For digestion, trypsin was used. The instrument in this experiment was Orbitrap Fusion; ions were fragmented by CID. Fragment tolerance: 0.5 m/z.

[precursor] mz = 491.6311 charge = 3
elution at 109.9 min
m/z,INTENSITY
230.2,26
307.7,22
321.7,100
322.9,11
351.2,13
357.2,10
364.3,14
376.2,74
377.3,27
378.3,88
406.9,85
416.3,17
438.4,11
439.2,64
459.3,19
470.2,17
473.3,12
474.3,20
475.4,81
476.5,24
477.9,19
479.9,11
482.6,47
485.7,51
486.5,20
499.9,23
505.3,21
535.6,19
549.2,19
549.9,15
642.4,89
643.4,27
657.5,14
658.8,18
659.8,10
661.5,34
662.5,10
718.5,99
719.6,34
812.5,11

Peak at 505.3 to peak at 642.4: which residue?
The separation is 137.1, consistent with histidine (H) at residue mass 137.1.

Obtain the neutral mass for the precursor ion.
The neutral mass is 1471.871 Da, from (m/z − 1.00728) × 3.

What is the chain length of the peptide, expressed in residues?
Number of residues: 8.

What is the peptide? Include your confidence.
#1 (+229.16)-FQHLGWVK(+229.16) (99%)

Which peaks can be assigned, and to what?
mz,ion
376.2,y1
475.4,y2
661.5,y3
718.5,y4
416.3,y5(2+)
505.3,b2
642.4,b3
321.7,b3(2+)
378.3,b4(2+)
812.5,b5
406.9,b5(2+)
499.9,b6(2+)
549.2,y7(2+) or b7(2+)
485.7,p-H2O(3+)
476.5,y2 M+1
643.4,b3 M+1
662.5,y3 M+1
719.6,y4 M+1

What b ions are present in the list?
b2, b3, b4, b5 and b6.

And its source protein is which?
Glutathione S-transferase 3, mitochondrial (MGST3, O14880), residues 134 to 141.